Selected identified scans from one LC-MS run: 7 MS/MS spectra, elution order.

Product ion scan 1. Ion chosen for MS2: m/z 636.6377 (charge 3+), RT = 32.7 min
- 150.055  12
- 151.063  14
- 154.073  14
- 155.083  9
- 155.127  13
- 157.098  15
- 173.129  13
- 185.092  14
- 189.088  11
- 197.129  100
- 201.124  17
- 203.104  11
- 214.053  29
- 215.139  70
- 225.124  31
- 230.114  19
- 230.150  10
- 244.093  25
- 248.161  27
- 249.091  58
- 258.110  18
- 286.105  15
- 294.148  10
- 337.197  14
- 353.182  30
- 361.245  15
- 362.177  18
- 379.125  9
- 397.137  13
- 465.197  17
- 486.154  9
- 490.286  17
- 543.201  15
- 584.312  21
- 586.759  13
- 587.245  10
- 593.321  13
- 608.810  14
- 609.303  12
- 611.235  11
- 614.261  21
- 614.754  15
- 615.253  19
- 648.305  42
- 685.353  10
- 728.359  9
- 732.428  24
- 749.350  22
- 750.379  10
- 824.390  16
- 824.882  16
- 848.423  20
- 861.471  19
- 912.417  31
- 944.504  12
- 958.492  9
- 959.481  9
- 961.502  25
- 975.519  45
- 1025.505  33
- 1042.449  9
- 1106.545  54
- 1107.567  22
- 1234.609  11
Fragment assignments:
ion	m/z
y2 +TK	248.161
y3 +L	361.245
y4 +E	490.286
y5 +K[+114.0429]	732.428
y6 +E	861.471
y7 +N	975.519
y8 +M	1106.545
y9 +Q	1234.609
y2-H2O	230.150
y7-NH3	958.492
y9-H2O^2	608.810
y9-NH3^2	609.303
y13-H2O^2	824.390
y13-NH3^2	824.882
b2-H2O	225.124
b3-H2O	353.182
a2	215.139
Peptide: ELQDSTQMNEK[+114.0429]ELTK
How sure: 0.99
Mods: a diglycine remnant of ubiquitin on K11; Formula: C77H130N22O32S; Calculated mass: 1906.8942 Da; Precursor error: -1.5 ppm; Explained intensity: 32%; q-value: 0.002; Taxon: Homo sapiens
Probable co-eluting peptide: TM[+15.9949]LYTPQEM[+15.9949]K, charge 2, m/z 637.30; its peaks: b2 249.091, y2 294.148, b3 362.177, y5 648.305, y6 749.350, y7 912.417, y8 1025.505

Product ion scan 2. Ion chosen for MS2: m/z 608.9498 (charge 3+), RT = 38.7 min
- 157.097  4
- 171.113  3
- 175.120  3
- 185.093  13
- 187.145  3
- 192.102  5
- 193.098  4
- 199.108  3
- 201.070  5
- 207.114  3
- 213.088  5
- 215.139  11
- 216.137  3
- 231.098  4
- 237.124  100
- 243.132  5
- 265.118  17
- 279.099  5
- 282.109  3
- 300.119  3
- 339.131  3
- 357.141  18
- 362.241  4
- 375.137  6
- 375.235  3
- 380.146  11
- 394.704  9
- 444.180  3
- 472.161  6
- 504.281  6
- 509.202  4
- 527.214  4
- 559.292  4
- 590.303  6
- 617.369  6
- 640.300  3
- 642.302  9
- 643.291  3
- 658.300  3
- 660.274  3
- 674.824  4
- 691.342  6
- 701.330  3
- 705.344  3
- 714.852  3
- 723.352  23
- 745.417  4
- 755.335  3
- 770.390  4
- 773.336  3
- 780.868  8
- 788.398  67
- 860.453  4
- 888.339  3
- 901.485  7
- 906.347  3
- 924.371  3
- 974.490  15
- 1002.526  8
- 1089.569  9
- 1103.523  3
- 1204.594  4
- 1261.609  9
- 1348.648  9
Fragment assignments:
ion	m/z
y3 +SKK	362.241
y4 +C[+125.0477]	590.303
y5 +T	691.342
y6 +P	788.398
y6^2	394.704
y7 +L	901.485
y8 +T	1002.526
y9 +S	1089.569
y10 +D	1204.594
y11 +G	1261.609
y12 +S	1348.648
y12^2	674.824
y13^2 +P	723.352
y14^2 +D	780.868
b2 +TY	265.118
b3 +D	380.146
b9	924.371
y6-H2O	770.390
b9-H2O	906.347
a2	237.124
internal PS-CO	157.097
internal PT-CO	171.113
internal PS	185.093
internal TL-CO	187.145
internal PT	199.108
internal DP	213.088
internal TL	215.139
internal SK	216.137
internal YD	279.099
internal DPS-H2O	282.109
internal DPS	300.119
internal DPSG	357.141
Peptide: TYDPSGDSTLPTC[+125.0477]SKK
How sure: 0.90
Taxon: Homo sapiens
Probable co-eluting peptide: LENDQIESLR, charge 2, m/z 608.81; its peaks: y1 175.120, b2 243.132, y3 375.235, y4 504.281, y7 860.453, y8 974.490

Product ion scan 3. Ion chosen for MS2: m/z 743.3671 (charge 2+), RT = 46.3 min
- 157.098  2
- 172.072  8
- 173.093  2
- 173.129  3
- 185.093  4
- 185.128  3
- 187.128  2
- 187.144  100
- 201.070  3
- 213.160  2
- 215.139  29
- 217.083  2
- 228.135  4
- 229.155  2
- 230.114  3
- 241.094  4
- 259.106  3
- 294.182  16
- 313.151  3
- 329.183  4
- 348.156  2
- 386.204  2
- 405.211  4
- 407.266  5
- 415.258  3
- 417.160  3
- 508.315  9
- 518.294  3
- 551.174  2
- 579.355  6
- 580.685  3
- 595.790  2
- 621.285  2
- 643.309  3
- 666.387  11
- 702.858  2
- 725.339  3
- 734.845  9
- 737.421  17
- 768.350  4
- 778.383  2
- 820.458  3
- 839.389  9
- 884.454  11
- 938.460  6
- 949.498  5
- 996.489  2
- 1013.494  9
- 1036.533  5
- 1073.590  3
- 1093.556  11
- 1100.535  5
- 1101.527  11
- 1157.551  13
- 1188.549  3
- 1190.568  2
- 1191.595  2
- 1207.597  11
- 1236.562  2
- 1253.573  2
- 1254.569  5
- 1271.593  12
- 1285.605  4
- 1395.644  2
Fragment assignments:
ion	m/z
y2 +FK	294.182
y3 +L	407.266
y4 +T	508.315
y5 +A	579.355
y6 +S	666.387
y7 +A	737.421
y8 +M[+15.9949]	884.454
y9 +E	1013.494
y10 +S	1100.535
y11 +G	1157.551
y12 +N	1271.593
b2 +TL	215.139
b3 +N	329.183
b4 +G	386.204
y8-CH4SO	820.458
y9-CH4SO	949.498
y10-CH4SO	1036.533
y11-CH4SO	1093.556
y12-CH4SO	1207.597
y12-H2O	1253.573
y12-NH3	1254.569
a2	187.144
precursor-NH3^2	734.845
internal NG	172.072
internal AT	173.093
internal SE	217.083
internal LN	228.135
internal ASA	230.114
internal NGS-H2O	241.094
internal NGS	259.106
Peptide: TLNGSEM[+15.9949]ASATLFK
How sure: 0.99
Mods: oxidation on M7; Formula: C63H104N16O23S; Calculated mass: 1484.7181 Da; Precursor error: +1.0 ppm; Explained intensity: 75%; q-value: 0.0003; Taxon: Homo sapiens

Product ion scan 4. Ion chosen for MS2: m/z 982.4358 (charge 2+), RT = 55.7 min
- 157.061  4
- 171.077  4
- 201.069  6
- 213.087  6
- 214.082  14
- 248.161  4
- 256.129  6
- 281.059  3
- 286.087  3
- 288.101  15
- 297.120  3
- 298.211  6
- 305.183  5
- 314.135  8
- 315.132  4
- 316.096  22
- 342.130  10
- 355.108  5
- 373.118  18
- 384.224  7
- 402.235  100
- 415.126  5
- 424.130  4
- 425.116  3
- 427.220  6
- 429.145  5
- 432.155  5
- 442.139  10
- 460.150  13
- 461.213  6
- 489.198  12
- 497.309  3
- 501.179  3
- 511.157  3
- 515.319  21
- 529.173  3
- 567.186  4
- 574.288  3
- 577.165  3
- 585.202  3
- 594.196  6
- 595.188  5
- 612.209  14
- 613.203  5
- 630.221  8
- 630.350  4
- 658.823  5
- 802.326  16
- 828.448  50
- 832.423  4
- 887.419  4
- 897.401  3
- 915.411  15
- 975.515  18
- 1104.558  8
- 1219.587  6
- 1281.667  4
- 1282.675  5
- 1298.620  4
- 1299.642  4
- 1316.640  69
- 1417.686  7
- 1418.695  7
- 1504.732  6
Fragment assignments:
ion	m/z
y2 +TK	248.161
y3 +G	305.183
y4 +P	402.235
y5 +I	515.319
y6 +D	630.350
y8 +PT	828.448
y9 +F	975.515
y10 +E	1104.558
y11 +D	1219.587
y12 +P	1316.640
y12^2	658.823
y13 +T	1417.686
y14 +S	1504.732
b2 +SC[+125.0477]	316.096
b3 +G	373.118
b4 +S	460.150
y4-H2O	384.224
y5-H2O	497.309
y12-H2O	1298.620
b3-H2O	355.108
b4-H2O	442.139
b5-H2O	529.173
b6-H2O	630.221
a2	288.101
a4	432.155
internal PD	213.087
internal PGT	256.129
internal C[+125.0477]G	286.087
internal TPD	314.135
internal PDE	342.130
internal PTDI	427.220
internal PDEF	489.198
y13 iso1	1418.695
Peptide: SC[+125.0477]GSSTPDEFPTDIPGTK
How sure: 0.90
Taxon: Homo sapiens

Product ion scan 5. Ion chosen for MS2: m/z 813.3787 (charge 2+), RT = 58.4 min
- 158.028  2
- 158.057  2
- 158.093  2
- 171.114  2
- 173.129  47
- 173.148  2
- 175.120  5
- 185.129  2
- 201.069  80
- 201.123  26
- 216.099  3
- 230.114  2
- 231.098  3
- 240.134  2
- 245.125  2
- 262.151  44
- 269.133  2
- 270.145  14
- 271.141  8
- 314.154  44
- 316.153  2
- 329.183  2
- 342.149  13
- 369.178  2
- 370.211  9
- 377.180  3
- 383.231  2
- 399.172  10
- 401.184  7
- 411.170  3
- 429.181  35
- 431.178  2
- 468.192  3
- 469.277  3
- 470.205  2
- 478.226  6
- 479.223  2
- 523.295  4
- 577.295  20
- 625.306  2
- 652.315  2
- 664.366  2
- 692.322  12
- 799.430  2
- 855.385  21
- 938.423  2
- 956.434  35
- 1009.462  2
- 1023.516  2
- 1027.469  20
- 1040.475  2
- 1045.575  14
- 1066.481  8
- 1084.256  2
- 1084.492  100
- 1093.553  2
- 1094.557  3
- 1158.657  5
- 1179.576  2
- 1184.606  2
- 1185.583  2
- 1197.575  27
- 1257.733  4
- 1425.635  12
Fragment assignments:
ion	m/z
y1 +R	175.120
y2 +S	262.151
y3 +D	377.180
y4 +T	478.226
y5 +V	577.295
y6 +D	692.322
y7 +Y	855.385
y8 +T	956.434
y9 +A	1027.469
y10 +G	1084.492
y11 +I	1197.575
y12 +C[+125.0477]	1425.635
b2 +SL	201.123
b3 +C[+125.0477]	429.181
y1-NH3	158.093
y2-NH3	245.125
y8-H2O	938.423
y8-NH3^2	470.205
y9-H2O	1009.462
y10-H2O	1066.481
y11-H2O	1179.576
b3-H2O	411.170
b6-H2O	652.315
a2	173.129
a3	401.184
internal IG	171.114
internal GAT	230.114
internal LC[+125.0477]-CO	314.154
internal DVT	316.153
internal LC[+125.0477]	342.149
internal C[+125.0477]IG	399.172
internal DVTD	431.178
Peptide: SLC[+125.0477]IGATYDVTDSR
How sure: 0.90
Taxon: Homo sapiens

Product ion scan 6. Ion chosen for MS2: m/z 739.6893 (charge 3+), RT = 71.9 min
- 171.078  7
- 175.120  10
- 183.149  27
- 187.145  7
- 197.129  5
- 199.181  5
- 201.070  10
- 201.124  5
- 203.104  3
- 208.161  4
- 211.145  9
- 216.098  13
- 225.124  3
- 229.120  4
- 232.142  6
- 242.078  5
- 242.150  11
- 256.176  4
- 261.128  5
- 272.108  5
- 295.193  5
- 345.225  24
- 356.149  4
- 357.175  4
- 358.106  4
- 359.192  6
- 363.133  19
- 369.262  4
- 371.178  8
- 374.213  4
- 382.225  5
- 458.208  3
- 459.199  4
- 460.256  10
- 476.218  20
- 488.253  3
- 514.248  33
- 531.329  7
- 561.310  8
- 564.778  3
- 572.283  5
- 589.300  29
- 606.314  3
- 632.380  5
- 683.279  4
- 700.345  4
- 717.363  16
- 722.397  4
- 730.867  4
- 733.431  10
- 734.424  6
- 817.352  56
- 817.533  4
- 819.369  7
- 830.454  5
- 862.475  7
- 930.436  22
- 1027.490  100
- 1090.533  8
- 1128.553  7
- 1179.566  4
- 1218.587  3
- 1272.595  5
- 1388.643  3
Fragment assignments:
ion	m/z
y1 +R	175.120
y2 +G	232.142
y3 +I	345.225
y4 +D	460.256
y6 +C[+125.0477]E	817.352
y7 +I	930.436
y8 +P	1027.490
y8^2	514.248
y9 +T	1128.553
y9^2	564.778
y11 +GS	1272.595
b2 +TN	216.098
b3 +M[+15.9949]	363.133
b4 +L	476.218
b5 +L	589.300
b6 +Q	717.363
b7 +L	830.454
b4-H2O	458.208
b5-NH3	572.283
b6-NH3	700.345
a5	561.310
internal PI-CO	183.149
internal LD-CO	201.124
internal PI	211.145
internal LD	229.120
internal LQ	242.150
internal M[+15.9949]L	261.128
internal QLD	357.175
internal C[+125.0477]E	358.106
internal M[+15.9949]LL	374.213
internal NM[+15.9949]LL	488.253
Peptide: TNM[+15.9949]LLQLDGSTPIC[+125.0477]EDIGR
How sure: 0.90
Taxon: Homo sapiens

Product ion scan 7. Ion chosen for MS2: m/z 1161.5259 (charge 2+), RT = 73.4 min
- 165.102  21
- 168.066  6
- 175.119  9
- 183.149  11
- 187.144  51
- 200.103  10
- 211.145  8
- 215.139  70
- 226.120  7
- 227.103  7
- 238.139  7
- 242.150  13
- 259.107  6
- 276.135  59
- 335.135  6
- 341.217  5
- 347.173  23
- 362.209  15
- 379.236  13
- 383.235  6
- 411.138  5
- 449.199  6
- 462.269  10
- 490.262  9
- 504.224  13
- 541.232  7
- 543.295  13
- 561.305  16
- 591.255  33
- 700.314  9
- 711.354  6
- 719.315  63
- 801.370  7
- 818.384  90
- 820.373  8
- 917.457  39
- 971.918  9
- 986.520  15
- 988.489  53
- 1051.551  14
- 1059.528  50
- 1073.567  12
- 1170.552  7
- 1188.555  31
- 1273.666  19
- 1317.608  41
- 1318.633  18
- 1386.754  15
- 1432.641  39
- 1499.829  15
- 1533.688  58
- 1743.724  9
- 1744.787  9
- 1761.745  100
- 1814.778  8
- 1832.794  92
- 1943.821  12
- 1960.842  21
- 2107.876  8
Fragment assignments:
ion	m/z
y1 +R	175.119
y3 +C[+125.0477]T	504.224
y4 +S	591.255
y5 +Q	719.315
y6 +V	818.384
y7 +V	917.457
y8 +A	988.489
y9 +A	1059.528
y11 +EE	1317.608
y12 +D	1432.641
y13 +T	1533.688
y14 +C[+125.0477]	1761.745
y15 +A	1832.794
y16 +Q	1960.842
b2 +TL	215.139
b3 +F	362.209
b4 +Q	490.262
b5 +A	561.305
y10-H2O	1170.552
y14-H2O	1743.724
y15-H2O	1814.778
y16-NH3	1943.821
y16-H2O^2	971.918
b5-H2O	543.295
a2	187.144
a4	462.269
internal QA	200.103
internal AAV	242.150
internal FQ	276.135
internal AAVV	341.217
internal FQA	347.173
Peptide: TLFQAC[+125.0477]TDEEAAVVQSC[+125.0477]TR
How sure: 0.90
Taxon: Homo sapiens

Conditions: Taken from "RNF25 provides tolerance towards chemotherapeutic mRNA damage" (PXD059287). Species of origin: Homo sapiens. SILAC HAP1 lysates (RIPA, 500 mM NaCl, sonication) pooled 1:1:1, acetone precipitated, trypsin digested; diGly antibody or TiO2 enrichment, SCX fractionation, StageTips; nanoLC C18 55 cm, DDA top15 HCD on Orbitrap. Sample conditions: strain: HAP1; material: cells; dose: 5 µM; time: 4 hours; extract: diGly (ubiquitin remnant) peptide enrichment. Protease for the digest: trypsin. Fragmentation by HCD; spectra measured on Q Exactive Plus.